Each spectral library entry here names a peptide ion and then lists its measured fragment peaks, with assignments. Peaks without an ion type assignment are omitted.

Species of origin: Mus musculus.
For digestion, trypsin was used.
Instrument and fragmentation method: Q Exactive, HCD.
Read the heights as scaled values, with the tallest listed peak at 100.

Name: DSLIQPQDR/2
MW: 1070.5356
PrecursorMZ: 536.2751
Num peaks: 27
158.092 4 y1-NH3
173.129 4 SL-CO internal
175.071 14 a2
175.119 42 y1
185.056 7 b2-H2O
199.180 12 LI-CO internal
201.123 5 SL internal
203.066 22 b2
226.118 8 QP internal
227.175 5 LI internal
242.149 8 IQ internal
244.093 3 QD internal
288.155 5 a3
290.146 4 y2
298.139 71 b3-H2O
316.150 32 b3
341.144 4 PQD internal
401.176 4 y3-NH3
418.203 3 y3
429.234 3 b4
498.232 11 y4-NH3
515.257 100 y4
625.305 11 y5-H2O
626.291 24 y5-NH3
643.316 48 y5
756.399 35 y6
869.484 6 y7
Match confidence: 99%